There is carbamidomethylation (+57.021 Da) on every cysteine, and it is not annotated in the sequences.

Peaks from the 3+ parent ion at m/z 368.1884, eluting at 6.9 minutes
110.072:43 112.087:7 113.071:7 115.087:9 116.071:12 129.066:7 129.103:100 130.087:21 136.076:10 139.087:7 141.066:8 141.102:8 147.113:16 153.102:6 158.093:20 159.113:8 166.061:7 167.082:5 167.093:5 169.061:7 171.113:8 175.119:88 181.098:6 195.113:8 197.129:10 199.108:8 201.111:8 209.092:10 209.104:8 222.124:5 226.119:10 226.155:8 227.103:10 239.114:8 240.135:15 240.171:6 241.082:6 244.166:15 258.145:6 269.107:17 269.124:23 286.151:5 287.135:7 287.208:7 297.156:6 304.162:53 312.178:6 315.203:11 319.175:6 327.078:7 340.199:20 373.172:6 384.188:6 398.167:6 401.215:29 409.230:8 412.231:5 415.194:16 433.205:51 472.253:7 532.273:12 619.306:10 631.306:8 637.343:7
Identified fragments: 175.12 = y1 +R, 304.16 = y2 +E, 401.22 = y3 +P, 201.11 = y3(2+), 472.25 = y4 +A, 631.31 = b7, 158.09 = y1-NH3, 286.15 = y2-H2O, 287.14 = y2-NH3, 384.19 = y3-NH3, 112.09 = Imm-R-NH3
Ranking:
#1 KVGSSGDAPER, 0.90
PTMs: none
Molecular formula: C44H75N15O18
Error: +1.7 ppm
Matched intensity: 27%
Backbone bonds with an ion: 4 of 10
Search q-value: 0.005
Order not fixed by the main ion series: K1-D7

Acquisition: Sample source (organism): Mus musculus. Conditions of this sample: strain: C57BL/6J; material: isolated lung alveolar type 2 cells; genotype: Sftpc I73T knock-in (I73T/CreERT). Enzymatic digestion was performed using trypsin. Instrument: Q Exactive HF (fragmentation by HCD).